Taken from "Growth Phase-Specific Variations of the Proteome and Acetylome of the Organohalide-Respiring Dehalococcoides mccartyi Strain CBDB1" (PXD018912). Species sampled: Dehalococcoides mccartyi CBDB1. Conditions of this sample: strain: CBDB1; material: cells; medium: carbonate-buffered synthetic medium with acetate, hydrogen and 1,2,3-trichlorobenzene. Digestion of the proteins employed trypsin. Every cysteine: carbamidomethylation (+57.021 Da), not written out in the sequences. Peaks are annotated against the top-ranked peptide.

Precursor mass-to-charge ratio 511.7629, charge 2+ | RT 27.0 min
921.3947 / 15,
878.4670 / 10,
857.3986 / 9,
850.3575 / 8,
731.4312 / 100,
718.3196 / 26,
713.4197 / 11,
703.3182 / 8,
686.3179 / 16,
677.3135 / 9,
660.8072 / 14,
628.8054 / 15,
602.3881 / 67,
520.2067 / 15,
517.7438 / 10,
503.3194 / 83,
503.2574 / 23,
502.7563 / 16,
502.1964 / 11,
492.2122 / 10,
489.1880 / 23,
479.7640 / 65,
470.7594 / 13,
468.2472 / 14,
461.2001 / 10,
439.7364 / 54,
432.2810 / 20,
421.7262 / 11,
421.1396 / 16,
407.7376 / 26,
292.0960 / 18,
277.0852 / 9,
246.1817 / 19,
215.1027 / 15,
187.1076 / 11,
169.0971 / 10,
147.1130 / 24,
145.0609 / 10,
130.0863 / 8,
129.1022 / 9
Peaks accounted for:
147.11	y1 +K
246.18	y2 +V
432.28	y4 +SV
503.32	y5 +A
602.39	y6 +V
731.43	y7 +E
878.47	y8 +M(ox)
439.74	y8(2+)
468.25	y9(2+) +G
145.06	b2 +SG
292.10	b3 +M(ox)
421.14	b4 +E
520.21	b5 +V
129.10	y1-18
130.09	y1-17
713.42	y7-18
407.74	y8-64(2+)
502.20	b5-18
492.21	a5
479.76	parent-64(2+)
502.76	parent-18(2+)
169.10	internal SV-18
187.11	internal SV
277.09	internal M(ox)E
Leading candidate: SGM(ox)EVASVVK
Reliability: 99%
Alternatives: n/a
Modified residues: oxidation on M3
Formula: C42H75N11O16S
Precursor error: -0.1 ppm
Backbone bonds with an ion: 8 of 9
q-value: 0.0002
From protein: Vitamin B12-dependent ribonucleotide reductase (nrdA, A0A916KLQ9)
Taxon: Dehalococcoides mccartyi
Order taken from the database: S7-V8